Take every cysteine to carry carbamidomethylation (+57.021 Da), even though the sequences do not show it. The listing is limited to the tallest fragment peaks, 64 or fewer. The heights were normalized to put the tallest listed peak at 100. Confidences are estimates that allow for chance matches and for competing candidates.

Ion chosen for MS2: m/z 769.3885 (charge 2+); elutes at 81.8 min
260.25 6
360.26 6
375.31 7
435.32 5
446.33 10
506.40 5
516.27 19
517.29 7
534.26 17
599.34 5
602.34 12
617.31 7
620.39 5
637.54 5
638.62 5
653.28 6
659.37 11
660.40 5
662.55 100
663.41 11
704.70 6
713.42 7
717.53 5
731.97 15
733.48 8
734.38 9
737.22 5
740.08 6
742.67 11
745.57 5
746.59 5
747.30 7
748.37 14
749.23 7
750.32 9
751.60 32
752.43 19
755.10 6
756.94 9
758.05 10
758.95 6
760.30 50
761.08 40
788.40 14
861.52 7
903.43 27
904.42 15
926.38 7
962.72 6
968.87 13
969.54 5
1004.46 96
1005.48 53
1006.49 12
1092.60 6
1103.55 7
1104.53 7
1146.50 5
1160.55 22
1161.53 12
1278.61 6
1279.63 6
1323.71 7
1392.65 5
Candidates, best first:
  LTYGVTDENVADLK 99%
Modifications: none; Precursor error: -3.1 ppm; Share of listed intensity explained: 61%; Cleavages seen: 10 of 13; Precursor neutral mass: 1536.762 Da
Fragment annotation: y2 (260.25), b3-18 (360.26), y3 (375.31), b4 (435.32), y4 (446.33), a5 (506.40), b5-18 (516.27), b5 (534.26), b6-18 (617.31), y6 (659.37), y6 isotope (660.40), y12^2 (662.55), b7 (750.32), parent-18^2 (760.30), y7 (788.40), b8-18 (861.52), y8 (903.43), y8 isotope (904.42), y9 (1004.46), y9 isotope (1005.48), b10 (1092.60), y10 (1103.55), b11-17 (1146.50), y11 (1160.55), y11 isotope (1161.53), b12 (1278.61), b12 isotope (1279.63), y12 (1323.71)

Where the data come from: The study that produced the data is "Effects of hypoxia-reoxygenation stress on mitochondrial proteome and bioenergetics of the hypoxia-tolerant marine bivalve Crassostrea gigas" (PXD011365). organism=Magallana gigas. Sample conditions: material: gill mitochondria; extract: phosphoprotein-enriched mitochondrial proteins. The proteins underwent trypsin digestion. Precursors were fragmented using CID. Expect fragment mass errors of up to 0.5 m/z.